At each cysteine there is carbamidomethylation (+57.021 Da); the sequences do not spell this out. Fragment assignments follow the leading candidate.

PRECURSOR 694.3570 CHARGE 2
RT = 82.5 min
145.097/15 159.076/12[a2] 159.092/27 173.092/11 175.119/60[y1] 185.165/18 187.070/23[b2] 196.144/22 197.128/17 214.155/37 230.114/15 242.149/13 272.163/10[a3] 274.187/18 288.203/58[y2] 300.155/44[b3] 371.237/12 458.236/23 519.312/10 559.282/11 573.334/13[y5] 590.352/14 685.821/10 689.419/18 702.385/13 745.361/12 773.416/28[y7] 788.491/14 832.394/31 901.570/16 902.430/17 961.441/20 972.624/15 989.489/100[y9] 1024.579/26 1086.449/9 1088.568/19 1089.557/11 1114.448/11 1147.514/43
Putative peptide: ADLVSEAEVADLR, probability 99%
Modifications: none
Calculated mass: 1386.6991 Da
Precursor mass error: +0.3 ppm
Explained intensity: 39%
Bond coverage: 7 of 12
Protein: Cobalamin synthesis protein, P47K (Putative GTPase) (yjiA, Q1LS63)
Likely interfering peptide: QIWESWTPADR (2+, m/z 694.83): b2 = 242.149, y4 = 458.236, y5 = 559.282, y6 = 745.361, y7 = 832.394, y8 = 961.441, y9 = 1147.514

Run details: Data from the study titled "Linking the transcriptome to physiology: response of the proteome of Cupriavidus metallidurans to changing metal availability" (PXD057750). In terms of species, the sample is from Cupriavidus metallidurans CH34. The sample: medium: Tris-buffered mineral salt medium with sodium gluconate. enzyme=trypsin. Precursors were fragmented using HCD; instrument: Orbitrap Exploris 480.